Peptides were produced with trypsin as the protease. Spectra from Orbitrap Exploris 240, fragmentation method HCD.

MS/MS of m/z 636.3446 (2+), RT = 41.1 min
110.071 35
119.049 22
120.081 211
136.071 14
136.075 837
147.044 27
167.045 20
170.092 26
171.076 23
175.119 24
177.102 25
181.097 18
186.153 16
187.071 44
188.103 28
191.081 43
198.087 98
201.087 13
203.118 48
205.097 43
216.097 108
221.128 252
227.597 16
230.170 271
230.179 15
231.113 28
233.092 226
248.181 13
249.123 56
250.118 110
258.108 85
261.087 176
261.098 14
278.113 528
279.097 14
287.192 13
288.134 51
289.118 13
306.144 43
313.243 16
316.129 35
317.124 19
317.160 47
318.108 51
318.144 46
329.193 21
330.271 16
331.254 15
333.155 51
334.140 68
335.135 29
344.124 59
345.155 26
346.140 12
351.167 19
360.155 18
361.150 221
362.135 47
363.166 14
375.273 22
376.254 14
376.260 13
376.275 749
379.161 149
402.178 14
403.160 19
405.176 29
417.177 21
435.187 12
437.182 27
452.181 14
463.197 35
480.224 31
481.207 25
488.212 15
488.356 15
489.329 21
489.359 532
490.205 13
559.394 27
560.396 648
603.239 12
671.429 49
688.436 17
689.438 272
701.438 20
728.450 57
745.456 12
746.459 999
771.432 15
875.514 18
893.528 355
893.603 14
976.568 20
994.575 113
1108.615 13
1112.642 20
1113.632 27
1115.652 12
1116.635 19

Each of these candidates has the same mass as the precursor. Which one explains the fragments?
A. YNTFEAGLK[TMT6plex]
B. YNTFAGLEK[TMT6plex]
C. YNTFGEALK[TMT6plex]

(C)
Matched b and y ions stand at 8 for A, 7 for B and 10 for C.

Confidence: high, 99%
Fragment annotation:
376.275	y1 +K[TMT6plex]
489.359	y2 +L
560.396	y3 +A
689.438	y4 +E
746.459	y5 +G
893.528	y6 +F
994.575	y7 +T
1108.615	y8 +N
278.113	b2 +YN
379.161	b3 +T
671.429	y4-H2O
728.450	y5-H2O
875.514	y6-H2O
976.568	y7-H2O
261.087	b2-NH3
361.150	b3-H2O
362.135	b3-NH3
250.118	a2
351.167	a3
177.102	int FG-CO
187.071	int GE
188.103	int NT-CO
198.087	int NT-H2O
201.087	int EA
205.097	int FG
216.097	int NT
221.128	int TF-CO
231.113	int TF-H2O
249.123	int TF
258.108	int GEA
288.134	int TFG-H2O
306.144	int TFG
316.129	int FGE-H2O
334.140	int FGE
345.155	int NTF-H2O
363.166	int NTF
405.176	int FGEA
435.187	int TFGE
120.081	immonium F
136.075	immonium Y
230.170	cleaved tag